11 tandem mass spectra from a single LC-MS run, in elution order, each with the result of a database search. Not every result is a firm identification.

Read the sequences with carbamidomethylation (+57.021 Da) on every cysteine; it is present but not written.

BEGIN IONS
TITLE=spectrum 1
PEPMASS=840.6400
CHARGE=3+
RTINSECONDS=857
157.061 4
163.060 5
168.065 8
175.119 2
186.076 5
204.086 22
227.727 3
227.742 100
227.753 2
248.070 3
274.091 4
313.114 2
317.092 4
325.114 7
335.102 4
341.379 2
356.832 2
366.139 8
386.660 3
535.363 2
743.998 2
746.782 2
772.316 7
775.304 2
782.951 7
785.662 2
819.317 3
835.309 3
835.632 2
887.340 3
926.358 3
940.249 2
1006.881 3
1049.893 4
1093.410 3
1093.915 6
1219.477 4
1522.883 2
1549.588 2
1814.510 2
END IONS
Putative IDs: {"SSCSSCSQSGSADGSSTN(deam)GCNHER": "strong, 90%"}
Mods: deamidation on N18; Calculated monoisotopic mass: 2518.8980 Da; Mass error: +0.1 ppm; Intensity explained: 21%; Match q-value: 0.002; Observed mass: 2518.898 Da
What each peak is: 157.061 = b2-H2O | 175.119 = y1 | 317.092 = b3-H2O | 335.102 = b3 | 386.660 = y6^2 | 746.782 = y14^2 | 772.316 = y6 | 775.304 = y15^2 | 887.340 = y7 | 926.358 = y18^2 | 1049.893 = y20^2 | 1093.410 = y21^2 | 1093.915 = y21^2 M+1 | 1219.477 = y11 | 1549.588 = y15

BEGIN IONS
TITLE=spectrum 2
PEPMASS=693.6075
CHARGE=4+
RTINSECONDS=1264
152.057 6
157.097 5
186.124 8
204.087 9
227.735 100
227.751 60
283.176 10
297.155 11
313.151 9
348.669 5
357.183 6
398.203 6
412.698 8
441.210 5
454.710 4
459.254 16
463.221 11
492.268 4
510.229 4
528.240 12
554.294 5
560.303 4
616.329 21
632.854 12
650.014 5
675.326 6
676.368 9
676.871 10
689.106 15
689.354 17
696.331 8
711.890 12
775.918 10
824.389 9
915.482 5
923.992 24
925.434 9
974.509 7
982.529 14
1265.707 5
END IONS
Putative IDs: {"PSQQSPAQTPAQQASPGKPVAQQPGSAK": "strong, 90%"}
Mods: none; Calculated monoisotopic mass: 2770.3998 Da; Mass error: +0.4 ppm; Intensity explained: 55%; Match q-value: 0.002; Observed mass: 2770.401 Da
What each peak is: 157.097 = a2 | 186.124 = internal GK | 283.176 = internal PGK | 297.155 = internal PAQ | 313.151 = b3 | 398.203 = internal PAQT | 441.210 = b4 | 459.254 = y5 | 510.229 = b5-H2O | 528.240 = b5 | 560.303 = y17^3 | 616.329 = y19^3 | 632.854 = y13^2 | 650.014 = y20^3 | 676.368 = y14^2 | 676.871 = y14^2 M+1 | 689.106 = precursor-H2O^4 | 689.354 = precursor-NH3^4 | 696.331 = b7 | 711.890 = y15^2 | 775.918 = y16^2 | 824.389 = b8 | 915.482 = y19-NH3^2 | 923.992 = y19^2 | 925.434 = b9 | 974.509 = y20^2 | 982.529 = y10

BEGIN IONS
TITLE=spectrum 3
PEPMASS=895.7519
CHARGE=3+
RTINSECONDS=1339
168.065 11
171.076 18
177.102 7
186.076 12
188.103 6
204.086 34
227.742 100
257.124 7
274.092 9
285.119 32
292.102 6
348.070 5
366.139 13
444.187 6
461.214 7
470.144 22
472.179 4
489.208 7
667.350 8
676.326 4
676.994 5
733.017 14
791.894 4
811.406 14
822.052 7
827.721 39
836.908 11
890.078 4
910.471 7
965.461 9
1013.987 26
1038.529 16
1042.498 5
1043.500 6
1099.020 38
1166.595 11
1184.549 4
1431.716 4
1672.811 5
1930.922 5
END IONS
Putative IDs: {"GFP(ox)GNP(ox)GPP(ox)GSP(ox)GAAGHQGAVGSP(ox)GPAGPR": "very weak, 35%", "something unlisted": "moderate, 65%"}
Observed mass: 2684.234 Da
What each peak is: 177.102 = a2 | 257.124 = internal QGA | 285.119 = internal P(ox)GN | 461.214 = a5 | 472.179 = b5-NH3 | 489.208 = b5 | 667.350 = y7 | 811.406 = y9 | 827.721 = y28^3 | 836.908 = y19^2 | 890.078 = precursor-NH3^3 | 910.471 = y10 | 965.461 = y22^2 | 1013.987 = y23^2 | 1038.529 = y12 | 1042.498 = y24^2 | 1099.020 = y25^2 | 1166.595 = y13 | 1184.549 = y27^2 | 1431.716 = y16 | 1672.811 = y19

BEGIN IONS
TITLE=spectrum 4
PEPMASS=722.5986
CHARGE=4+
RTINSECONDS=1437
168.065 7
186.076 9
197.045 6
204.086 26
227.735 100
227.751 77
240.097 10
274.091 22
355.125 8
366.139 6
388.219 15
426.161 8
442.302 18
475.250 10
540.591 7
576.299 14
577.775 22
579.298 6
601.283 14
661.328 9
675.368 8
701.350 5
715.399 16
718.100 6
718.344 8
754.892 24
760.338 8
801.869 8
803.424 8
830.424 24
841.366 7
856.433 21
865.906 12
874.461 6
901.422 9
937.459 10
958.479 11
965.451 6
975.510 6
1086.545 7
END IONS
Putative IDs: {"EQDAKPPHSELPASDQAQQN(deam)GSEPVVK": "strong, 90%"}
Mods: deamidation on N20; Calculated monoisotopic mass: 2886.3632 Da; Mass error: +0.7 ppm; Intensity explained: 29%; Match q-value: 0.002; Observed mass: 2886.365 Da
What each peak is: 240.097 = b2-H2O | 355.125 = b3-H2O | 426.161 = b4-H2O | 442.302 = y4 | 579.298 = y11^2 | 601.283 = b17^3 | 661.328 = internal PPHSEL | 715.399 = y7 | 718.100 = precursor-H2O^4 | 718.344 = precursor-NH3^4 | 801.869 = b15^2 | 830.424 = y8 | 865.906 = b16^2 | 901.422 = b17^2 | 958.479 = y9 | 965.451 = b18^2 | 1086.545 = y10

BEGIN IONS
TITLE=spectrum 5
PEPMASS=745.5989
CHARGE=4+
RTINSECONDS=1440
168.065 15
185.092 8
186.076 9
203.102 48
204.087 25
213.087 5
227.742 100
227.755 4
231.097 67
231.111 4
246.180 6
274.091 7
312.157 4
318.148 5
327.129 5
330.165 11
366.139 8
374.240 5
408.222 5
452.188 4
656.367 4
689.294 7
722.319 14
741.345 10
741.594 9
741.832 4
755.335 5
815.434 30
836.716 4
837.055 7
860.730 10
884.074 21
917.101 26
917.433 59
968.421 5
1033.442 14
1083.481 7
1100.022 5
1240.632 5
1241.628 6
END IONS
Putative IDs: {"TEVAAGDHPTDAEMKGEPNN(deam)VAGNQAQVK": "weak, 50%", "TEVAAGDHPTDAEMKGEPN(deam)NVAGNQAQVK": "weak, 40%", "something unlisted": "very weak, 10%"}
Observed mass: 2978.366 Da
What each peak is (best match): 203.102 = a2 | 213.087 = b2-H2O | 231.097 = b2 | 246.180 = y2 | 312.157 = b3-H2O | 327.129 = internal PNN(deam) | 330.165 = b3 | 374.240 = y3 | 408.222 = y8^2 | 689.294 = b20^3 | 722.319 = b21^3 | 741.345 = precursor-NH3^4 | 741.594 = precursor-NH3^4 M+1 | 815.434 = y8 | 836.716 = y24^3 | 837.055 = y24^3 M+1 | 884.074 = y26^3 | 917.101 = y27^3 | 917.433 = y27^3 M+1 | 1033.442 = b20^2 | 1100.022 = y21^2 | 1240.632 = y12 | 1241.628 = y12 M+1

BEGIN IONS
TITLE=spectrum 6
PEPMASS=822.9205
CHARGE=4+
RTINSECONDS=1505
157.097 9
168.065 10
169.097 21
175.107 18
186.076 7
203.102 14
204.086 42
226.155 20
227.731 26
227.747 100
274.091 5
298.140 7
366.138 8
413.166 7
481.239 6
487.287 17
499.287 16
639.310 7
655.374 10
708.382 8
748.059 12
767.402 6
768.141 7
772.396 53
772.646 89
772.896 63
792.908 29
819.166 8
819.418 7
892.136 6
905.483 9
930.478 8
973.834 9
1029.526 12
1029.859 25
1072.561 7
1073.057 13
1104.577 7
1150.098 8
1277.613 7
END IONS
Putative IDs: {"TTPAEN(deam)GVNHTATLAPKPPSQAPHSQPAPGSVK": "weak, 60%", "TTPAENGVN(deam)HTATLAPKPPSQAPHSQPAPGSVK": "very weak, 10%", "something unlisted": "very weak, 30%"}
Observed mass: 3287.653 Da
What each peak is (best match): 175.107 = a2 | 203.102 = b2 | 487.287 = y5 | 655.374 = y7 | 772.396 = y31^4 | 772.646 = y31^4 M+1 | 772.896 = y31^4 M+2 | 792.908 = y16^2 | 892.136 = y27^3 | 905.483 = y18^2 | 930.478 = y28^3 | 1029.526 = y31^3 | 1029.859 = y31^3 M+1 | 1104.577 = y11

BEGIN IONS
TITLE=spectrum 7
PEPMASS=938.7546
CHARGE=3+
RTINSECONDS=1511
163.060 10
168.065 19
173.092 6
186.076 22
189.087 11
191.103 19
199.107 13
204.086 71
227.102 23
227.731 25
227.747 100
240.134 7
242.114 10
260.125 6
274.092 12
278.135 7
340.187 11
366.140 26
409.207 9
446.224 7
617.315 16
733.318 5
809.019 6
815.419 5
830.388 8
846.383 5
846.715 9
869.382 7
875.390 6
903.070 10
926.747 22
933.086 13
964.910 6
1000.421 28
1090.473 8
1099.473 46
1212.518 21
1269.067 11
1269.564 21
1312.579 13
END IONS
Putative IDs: {"KESTPATN(deam)GCTGDANGHTQAPTPELSTA": "strong, 85%", "something unlisted": "very weak, 15%"}
Mods: deamidation on N8; Calculated monoisotopic mass: 2813.2410 Da; Mass error: +0.3 ppm; Intensity explained: 38%; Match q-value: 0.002; Observed mass: 2813.242 Da
What each peak is: 173.092 = b3^2 | 191.103 = y2 | 240.134 = b2-H2O | 260.125 = y3-H2O | 278.135 = y3 | 340.187 = internal PEL | 446.224 = b4 | 617.315 = y6 | 815.419 = y8 | 830.388 = b8 | 933.086 = precursor-NH3^3 | 964.910 = b19^2 | 1000.421 = b20^2 | 1090.473 = b22-H2O^2 | 1099.473 = b22^2 | 1212.518 = b24^2 | 1269.067 = b25^2 | 1269.564 = b25^2 M+1 | 1312.579 = b26^2

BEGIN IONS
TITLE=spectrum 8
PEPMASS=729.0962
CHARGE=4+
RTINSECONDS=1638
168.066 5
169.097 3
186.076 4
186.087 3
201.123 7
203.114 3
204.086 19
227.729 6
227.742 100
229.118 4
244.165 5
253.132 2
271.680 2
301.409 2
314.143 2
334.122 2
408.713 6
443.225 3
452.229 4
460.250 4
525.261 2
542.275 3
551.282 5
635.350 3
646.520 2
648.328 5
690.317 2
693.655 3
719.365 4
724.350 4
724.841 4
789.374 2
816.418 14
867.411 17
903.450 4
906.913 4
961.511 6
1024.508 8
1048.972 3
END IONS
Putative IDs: {"EVLGQQGYIGHGGDPSSEPTSPASTPSTR with an M+1 precursor": "strong, 90%"}
Mods: none; Calculated monoisotopic mass: 2911.3584 Da; Intensity explained: 25%; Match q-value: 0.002; Observed mass: 2912.356 Da (M+1 peak)
What each peak is: 201.123 = a2 | 229.118 = b2 | 314.143 = internal GQQ | 408.713 = y8^2 | 443.225 = y4-NH3 | 452.229 = y9^2 | 460.250 = y4 | 542.275 = y11-H2O^2 | 551.282 = y11^2 | 648.328 = y6 | 719.365 = y7 | 789.374 = b16-H2O^2 | 816.418 = y8 | 903.450 = y9 | 1048.972 = b21^2

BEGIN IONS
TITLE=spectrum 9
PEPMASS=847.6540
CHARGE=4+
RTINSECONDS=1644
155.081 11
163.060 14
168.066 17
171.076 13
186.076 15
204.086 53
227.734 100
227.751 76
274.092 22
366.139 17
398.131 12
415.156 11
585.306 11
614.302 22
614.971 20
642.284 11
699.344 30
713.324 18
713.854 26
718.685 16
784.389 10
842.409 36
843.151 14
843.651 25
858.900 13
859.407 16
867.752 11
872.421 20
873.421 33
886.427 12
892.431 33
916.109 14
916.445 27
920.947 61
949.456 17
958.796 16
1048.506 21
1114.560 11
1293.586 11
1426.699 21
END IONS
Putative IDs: unassigned
Observed mass: 3386.587 Da

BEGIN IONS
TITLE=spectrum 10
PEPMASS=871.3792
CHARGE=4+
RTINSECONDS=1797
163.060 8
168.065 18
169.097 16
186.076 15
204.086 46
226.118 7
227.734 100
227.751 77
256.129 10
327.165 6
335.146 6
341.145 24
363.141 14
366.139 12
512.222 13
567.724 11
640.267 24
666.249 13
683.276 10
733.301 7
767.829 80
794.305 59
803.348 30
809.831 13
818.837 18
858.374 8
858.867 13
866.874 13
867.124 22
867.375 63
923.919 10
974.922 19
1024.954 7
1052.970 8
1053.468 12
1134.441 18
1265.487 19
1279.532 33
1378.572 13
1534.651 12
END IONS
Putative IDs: {"AN(-nh3)GHSTDQPQDMLGNSLQAPASPSSSTSSHCSSR": "very weak, 35%", "something unlisted": "moderate, 65%"}
Observed mass: 3481.488 Da
What each peak is: 169.097 = internal AP | 226.118 = internal QP | 256.129 = internal PAS | 327.165 = internal APAS | 335.146 = a4 | 341.145 = internal DQP | 363.141 = b4 | 512.222 = y15^3 | 567.724 = b11^2 | 640.267 = y12^2 | 666.249 = b7 | 733.301 = y6 | 767.829 = y15^2 | 794.305 = b8 | 803.348 = y16^2 | 809.831 = b16-H2O^2 | 818.837 = b16^2 | 858.374 = y17-H2O^2 | 858.867 = y17-NH3^2 | 866.874 = precursor-H2O^4 | 867.124 = precursor-NH3^4 | 867.375 = y17^2 | 923.919 = y18^2 | 974.922 = b19^2 | 1052.970 = y21^2 | 1053.468 = y21^2 M+1 | 1134.441 = b11 | 1265.487 = b12 | 1279.532 = y12 | 1378.572 = b13 | 1534.651 = y15

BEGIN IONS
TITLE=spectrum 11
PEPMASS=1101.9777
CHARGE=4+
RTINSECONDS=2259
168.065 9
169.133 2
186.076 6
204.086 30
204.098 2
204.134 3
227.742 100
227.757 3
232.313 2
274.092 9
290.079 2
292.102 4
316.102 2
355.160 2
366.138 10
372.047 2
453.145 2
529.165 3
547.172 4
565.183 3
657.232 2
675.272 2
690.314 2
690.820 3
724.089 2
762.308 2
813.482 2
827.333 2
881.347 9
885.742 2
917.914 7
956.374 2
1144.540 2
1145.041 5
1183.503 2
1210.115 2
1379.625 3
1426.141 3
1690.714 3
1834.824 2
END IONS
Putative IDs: {"WEYCEIPSCGSSVSPDQSDSSVLPEQTPVVQECYQGN(deam)GK": "weak, 60%", "something unlisted": "weak, 40%"}
Observed mass: 4403.882 Da
What each peak is: 204.134 = y2 | 690.314 = y12^2 | 690.820 = y12^2 M+1 | 827.333 = y7 | 881.347 = b6 | 917.914 = y16^2 | 956.374 = y8 | 1183.503 = y10 | 1379.625 = y12 | 1834.824 = y16

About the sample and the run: Enzymatic digestion was performed using trypsin. Fragmentation technique: HCD.